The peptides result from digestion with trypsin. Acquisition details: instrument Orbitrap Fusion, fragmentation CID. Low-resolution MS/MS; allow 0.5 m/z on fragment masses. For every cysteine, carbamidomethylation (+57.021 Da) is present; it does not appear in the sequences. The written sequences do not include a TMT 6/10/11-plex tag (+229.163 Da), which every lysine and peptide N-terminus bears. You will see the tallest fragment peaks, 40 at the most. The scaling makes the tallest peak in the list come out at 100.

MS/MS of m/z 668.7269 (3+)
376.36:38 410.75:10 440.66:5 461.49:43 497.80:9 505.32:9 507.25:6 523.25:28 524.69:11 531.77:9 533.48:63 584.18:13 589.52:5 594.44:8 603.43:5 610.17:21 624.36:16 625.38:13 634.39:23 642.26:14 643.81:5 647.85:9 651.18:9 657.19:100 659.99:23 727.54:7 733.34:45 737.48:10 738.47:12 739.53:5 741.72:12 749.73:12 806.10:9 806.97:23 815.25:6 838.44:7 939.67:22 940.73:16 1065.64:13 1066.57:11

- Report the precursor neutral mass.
  2003.159 Da; that is (m/z − 1.00728) times 3.

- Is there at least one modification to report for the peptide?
  Yes, it has oxidation on M13.

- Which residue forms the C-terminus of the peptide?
  It is lysine (K).

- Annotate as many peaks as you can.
  y7^2+ at 533.48, b7-H2O^2+ at 461.49, y1 at 376.36, y2 at 523.25, b7 at 939.67, y3 at 610.17, b7 M+1 at 940.73, b4 at 624.36, y8^2+ or b9^2+ at 584.18, y7 at 1065.64, y4 at 738.47, b12^2+ at 741.72, b5 at 737.48, y2-H2O at 505.32, b13-H2O^2+ at 806.10, b6 at 838.44, b13^2+ at 815.25, y4 M+1 at 739.53

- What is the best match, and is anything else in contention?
  APILITTPMVQSM(ox)K, good; else APILITTPM(ox)VQSMK, speculative
Positional isomers that this scan does not fully resolve.